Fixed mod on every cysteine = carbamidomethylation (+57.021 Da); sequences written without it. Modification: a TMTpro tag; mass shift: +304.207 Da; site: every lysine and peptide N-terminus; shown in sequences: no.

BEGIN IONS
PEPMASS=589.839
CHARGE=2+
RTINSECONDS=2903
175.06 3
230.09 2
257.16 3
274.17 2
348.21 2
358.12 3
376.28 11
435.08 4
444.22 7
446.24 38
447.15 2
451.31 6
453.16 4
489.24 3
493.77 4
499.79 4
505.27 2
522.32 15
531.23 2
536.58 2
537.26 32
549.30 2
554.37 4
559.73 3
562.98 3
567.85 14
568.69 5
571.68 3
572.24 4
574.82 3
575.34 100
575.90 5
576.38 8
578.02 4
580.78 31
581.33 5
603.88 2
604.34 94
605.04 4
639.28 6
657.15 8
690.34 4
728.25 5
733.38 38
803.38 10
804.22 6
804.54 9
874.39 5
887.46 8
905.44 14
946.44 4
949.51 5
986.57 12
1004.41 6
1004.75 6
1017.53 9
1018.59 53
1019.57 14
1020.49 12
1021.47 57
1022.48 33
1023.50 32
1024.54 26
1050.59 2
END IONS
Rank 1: ALDEATVR (confidence 99%)
PTMs: only the fixed ones; Monoisotopic mass: 1177.6627 Da; Intensity explained: 47%; Source protein: 1-acyl-sn-glycerol-3-phosphate acyltransferase (KY5_1656c, A0A291Q5F7); Position in protein: 200-207; Organism: Streptomyces formicae; Measured neutral mass: 1177.663 Da; Order not shown by the fragments: A5-T6
What each peak is: 575.34 y5; 604.34 b3; 733.38 b4; 446.24 y4; 580.78 precursor-H2O(2+); 905.44 b6; 986.57 b7-H2O; 376.28 b1; 803.38 y7; 887.46 b6-H2O; 1004.41 b7; 804.22 y7+i; 690.34 y6; 257.16 y2-NH3; 175.06 y1; 358.12 y3-NH3; 489.24 b2; 274.17 y2; 447.15 y4+i; 348.21 a1

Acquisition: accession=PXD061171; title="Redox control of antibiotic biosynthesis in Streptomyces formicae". The sample was prepared from Streptomyces formicae. The sample: material: whole-cell biomass; medium: SFM agar; time: 5 days growth. Protease for the digest: trypsin. Mass spectrometer: Orbitrap Eclipse. Fragmentation method: CID. Low-resolution MS/MS; allow 0.5 m/z on fragment masses.